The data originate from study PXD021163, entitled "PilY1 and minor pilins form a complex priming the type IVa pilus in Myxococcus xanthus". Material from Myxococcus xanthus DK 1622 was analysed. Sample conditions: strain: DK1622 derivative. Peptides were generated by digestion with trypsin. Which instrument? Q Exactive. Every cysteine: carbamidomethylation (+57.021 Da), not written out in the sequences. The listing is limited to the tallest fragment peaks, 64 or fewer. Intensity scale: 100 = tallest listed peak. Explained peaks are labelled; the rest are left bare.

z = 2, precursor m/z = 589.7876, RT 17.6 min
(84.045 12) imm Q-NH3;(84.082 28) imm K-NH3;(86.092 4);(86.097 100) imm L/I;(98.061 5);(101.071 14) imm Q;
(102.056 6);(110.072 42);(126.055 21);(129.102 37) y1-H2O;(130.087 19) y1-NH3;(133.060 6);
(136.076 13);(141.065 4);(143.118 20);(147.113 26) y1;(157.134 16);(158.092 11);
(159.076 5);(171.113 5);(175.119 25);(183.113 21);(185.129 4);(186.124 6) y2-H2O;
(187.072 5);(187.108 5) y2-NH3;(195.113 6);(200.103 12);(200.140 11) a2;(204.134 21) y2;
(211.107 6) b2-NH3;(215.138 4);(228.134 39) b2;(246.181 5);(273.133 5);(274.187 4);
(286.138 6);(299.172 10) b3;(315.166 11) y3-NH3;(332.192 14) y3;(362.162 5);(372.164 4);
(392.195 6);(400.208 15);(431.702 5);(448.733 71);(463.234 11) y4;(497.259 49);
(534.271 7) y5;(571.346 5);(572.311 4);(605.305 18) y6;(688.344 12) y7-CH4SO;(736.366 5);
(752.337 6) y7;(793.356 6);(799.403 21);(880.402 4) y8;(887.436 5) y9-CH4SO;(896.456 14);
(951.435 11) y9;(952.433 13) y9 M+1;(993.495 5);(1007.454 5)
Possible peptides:
1. LNAQM(+15.99)AAMQGK (0.99)
Modified residues: oxidation on M5; Mass error: +1.9 ppm; Explained intensity: 48%